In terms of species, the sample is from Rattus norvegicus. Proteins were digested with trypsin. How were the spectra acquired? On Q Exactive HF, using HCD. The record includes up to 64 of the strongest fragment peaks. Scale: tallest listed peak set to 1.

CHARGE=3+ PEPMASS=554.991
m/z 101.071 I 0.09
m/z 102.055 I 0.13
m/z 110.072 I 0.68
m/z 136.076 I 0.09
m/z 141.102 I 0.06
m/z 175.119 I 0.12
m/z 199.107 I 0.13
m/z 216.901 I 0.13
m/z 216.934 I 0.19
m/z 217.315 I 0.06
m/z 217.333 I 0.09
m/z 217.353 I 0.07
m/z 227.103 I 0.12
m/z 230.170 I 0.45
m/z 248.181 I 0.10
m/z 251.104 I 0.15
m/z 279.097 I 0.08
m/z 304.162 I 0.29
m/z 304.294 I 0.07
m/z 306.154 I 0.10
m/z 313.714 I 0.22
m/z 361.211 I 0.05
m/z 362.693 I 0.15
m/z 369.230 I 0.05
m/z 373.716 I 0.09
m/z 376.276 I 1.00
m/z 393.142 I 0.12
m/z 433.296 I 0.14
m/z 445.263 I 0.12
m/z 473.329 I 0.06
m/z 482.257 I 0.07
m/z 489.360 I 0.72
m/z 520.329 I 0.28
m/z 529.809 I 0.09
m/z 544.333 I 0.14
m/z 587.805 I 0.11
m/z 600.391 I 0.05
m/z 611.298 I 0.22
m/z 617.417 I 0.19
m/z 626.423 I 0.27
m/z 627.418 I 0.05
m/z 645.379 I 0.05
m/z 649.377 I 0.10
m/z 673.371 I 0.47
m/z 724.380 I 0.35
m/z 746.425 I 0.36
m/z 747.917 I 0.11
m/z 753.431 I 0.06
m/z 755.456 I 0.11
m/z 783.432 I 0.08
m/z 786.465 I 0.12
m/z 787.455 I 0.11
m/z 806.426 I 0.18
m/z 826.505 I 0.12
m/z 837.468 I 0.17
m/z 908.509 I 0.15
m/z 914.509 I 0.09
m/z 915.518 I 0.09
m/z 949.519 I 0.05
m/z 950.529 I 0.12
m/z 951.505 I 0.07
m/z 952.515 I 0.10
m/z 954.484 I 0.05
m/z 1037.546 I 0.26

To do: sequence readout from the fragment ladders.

Charge 3+ and m/z 554.991 put the neutral mass of the precursor at 1661.951 Da.

y ions: C-terminus first, starting mass water plus a proton (19.018):
y1 376.276: +357.258 = K(+229.16)
y2 489.360: +113.084 = L/I
y3 626.423: +137.063 = H
y4 755.456: +129.033 = E
y5 826.505: +71.049 = A
Difference between MH+ and the last y ion: 836.45 = a gap that this step does not resolve

b ions: N-terminus first, starting mass one proton (1.007):
b2 482.257: +481.250 = a gap that could be D + H, after taking off the terminal +229.16
b3 611.298: +129.041 = E
b4 724.380: +113.082 = L/I
b5 837.468: +113.088 = L/I
b6 908.509: +71.041 = A
b7 1037.546: +129.037 = E
Remaining mass between the last b ion and MH+ - H2O: 607.40 = a gap that this step does not resolve

Combined: {481.250}ELLAEHLK(tmt). These steps give only the mass of each gap. Read L as L or I.

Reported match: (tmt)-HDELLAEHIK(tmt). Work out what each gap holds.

(tmt)-HD weighs 481.249, for the gap of 481.250.
Calculated mass 1661.951 Da; observed 1661.951 Da.

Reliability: secure
Fragment annotation:
* 376.276 = y1
* 489.360 = y2
* 110.072 = H immonium
* 230.170 = cleaved tag
* 724.380 = b4
* 626.423 = y3
* 1037.546 = b7
* 611.298 = b3
* 313.714 = y3++
* 837.468 = b5
* 908.509 = b6
* 362.693 = b4++
* 102.055 = E immonium
* 826.505 = y5
* 755.456 = y4
* 587.805 = b8++
* 306.154 = b3++
* 482.257 = b2
* 369.230 = y4-H2O++